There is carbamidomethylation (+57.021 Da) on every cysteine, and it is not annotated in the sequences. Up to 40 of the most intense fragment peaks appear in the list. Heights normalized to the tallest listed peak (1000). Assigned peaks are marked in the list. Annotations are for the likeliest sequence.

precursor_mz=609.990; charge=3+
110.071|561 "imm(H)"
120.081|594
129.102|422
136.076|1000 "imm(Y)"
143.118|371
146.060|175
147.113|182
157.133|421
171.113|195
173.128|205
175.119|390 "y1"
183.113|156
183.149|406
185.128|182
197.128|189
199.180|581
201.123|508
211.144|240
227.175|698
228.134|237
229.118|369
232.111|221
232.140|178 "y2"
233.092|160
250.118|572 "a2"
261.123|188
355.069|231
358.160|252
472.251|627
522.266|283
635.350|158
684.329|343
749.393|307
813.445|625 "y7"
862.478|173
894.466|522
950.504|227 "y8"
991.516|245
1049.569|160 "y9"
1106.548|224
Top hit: NYSSILTVHPEIIEGR
Confidence: very likely
PTMs: none
Intensity explained: 27%
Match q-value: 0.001

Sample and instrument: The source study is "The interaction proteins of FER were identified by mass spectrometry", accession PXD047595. The sample was prepared from Arabidopsis thaliana. Bead-bound IP proteins denatured in GdmCl, filter-aided (10 kDa) trypsin digestion, C18 StageTip desalting; nano-LC C18 90 min gradient on Q Exactive Plus, top-20 DDA HCD. Recorded for this sample: genotype: FER-GFP transgenic; treatment: FER-GFP pull-down. Proteolysis: trypsin. Mass spectrometer Q Exactive Plus, fragmentation HCD.